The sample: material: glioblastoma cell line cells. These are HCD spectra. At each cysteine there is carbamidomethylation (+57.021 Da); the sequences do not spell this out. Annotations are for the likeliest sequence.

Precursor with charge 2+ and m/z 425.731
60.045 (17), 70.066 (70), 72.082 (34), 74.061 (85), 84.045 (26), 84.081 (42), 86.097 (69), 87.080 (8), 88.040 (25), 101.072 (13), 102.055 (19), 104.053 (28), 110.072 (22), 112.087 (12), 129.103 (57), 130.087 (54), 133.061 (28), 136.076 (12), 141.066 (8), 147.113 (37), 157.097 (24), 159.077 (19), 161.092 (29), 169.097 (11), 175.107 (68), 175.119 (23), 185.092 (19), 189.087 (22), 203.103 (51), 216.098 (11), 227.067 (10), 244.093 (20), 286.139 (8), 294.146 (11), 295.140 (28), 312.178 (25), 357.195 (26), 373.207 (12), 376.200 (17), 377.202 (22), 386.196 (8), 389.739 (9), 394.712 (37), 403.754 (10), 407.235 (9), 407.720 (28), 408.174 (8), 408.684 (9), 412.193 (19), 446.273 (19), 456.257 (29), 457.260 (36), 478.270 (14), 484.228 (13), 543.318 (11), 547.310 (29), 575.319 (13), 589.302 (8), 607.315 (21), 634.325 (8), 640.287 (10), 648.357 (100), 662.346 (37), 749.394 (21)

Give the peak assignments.
147.113 -> y1+ +K; 377.202 -> y3+ +TE; 547.310 -> y5+ +GI; 648.357 -> y6+ +T; 203.103 -> b2+ +TT; 129.103 -> y1-H2O+; 130.087 -> y1-NH3+; 185.092 -> b2-H2O+; 286.139 -> b3-H2O+; 74.061 -> a1+; 175.107 -> a2+; 373.207 -> int(TTGI); 84.045 -> imm. E-H2O; 84.081 -> imm. K-NH3; 86.097 -> imm. L/I; 102.055 -> imm. E

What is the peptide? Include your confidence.
TTTGITEK (very strong)

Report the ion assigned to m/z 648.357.
Identity of m/z 648.357: y6+ - the last 6 residues (TGITEK), charge 1+.